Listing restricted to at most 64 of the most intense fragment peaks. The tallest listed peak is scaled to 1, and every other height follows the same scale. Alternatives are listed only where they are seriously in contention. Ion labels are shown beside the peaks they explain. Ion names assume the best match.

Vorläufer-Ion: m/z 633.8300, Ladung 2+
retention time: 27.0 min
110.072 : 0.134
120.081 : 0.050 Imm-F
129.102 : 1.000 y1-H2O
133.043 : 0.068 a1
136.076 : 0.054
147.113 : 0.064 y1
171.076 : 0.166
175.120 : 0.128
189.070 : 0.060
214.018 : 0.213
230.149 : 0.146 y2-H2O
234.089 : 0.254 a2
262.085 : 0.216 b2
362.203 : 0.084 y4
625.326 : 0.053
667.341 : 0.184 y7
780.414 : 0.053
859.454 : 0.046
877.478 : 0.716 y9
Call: C[Carbamidomethyl]TKPITGFGGTK
Estimated probability: 99%
Mods: carbamidomethylation on C1; Chemical formula: C55H91N15O17S; Precursor mass error: +1.3 ppm; Cleavages seen: 5 of 11; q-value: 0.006; Protein: Uncharacterized protein (DPMN_053199, A0A9D4HQ08)

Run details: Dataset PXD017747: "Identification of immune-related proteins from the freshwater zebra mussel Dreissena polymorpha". This one is from Dreissena polymorpha. The peptides result from digestion with trypsin. The mass spectrometer was Q Exactive HF.